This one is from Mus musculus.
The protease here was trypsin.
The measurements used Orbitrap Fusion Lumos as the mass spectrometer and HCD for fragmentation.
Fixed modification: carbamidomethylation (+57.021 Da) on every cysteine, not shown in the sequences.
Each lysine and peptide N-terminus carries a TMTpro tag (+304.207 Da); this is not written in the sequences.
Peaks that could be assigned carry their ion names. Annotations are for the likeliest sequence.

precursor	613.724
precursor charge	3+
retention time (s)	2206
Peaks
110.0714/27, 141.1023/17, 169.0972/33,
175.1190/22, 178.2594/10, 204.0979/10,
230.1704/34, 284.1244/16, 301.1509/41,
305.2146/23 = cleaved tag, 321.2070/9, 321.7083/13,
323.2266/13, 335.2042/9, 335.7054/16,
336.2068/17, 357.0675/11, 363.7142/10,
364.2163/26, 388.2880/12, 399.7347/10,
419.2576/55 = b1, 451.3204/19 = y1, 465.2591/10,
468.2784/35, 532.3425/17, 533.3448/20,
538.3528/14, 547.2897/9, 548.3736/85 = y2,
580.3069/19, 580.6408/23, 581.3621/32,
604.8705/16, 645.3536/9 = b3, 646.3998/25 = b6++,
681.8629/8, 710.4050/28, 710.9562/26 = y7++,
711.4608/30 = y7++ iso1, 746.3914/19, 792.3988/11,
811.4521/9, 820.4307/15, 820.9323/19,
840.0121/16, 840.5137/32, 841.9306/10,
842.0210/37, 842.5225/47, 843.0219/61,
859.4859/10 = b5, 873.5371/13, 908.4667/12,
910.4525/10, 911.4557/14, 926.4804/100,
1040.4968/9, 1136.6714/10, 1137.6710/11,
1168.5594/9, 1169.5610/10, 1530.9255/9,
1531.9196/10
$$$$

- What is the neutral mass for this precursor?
  Taking the proton mass 1.00728 off the m/z and then multiplying by 3 gives 1838.150 Da.

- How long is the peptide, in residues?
  Residues: 8.

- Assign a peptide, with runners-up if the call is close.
  NPETLKPK
Estimated confidence: secure, 99%
Close rivals: none

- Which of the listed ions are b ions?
  b1, b3, b5 and b6.

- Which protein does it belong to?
  Cytochrome c oxidase assembly protein COX16 homolog, mitochondrial (Cox16, Q9CR63), residues 97 to 104; it is shared, with other genes numbering 2.

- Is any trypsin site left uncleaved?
  The peptide contains none.

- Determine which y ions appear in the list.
  y1, y2 and y7.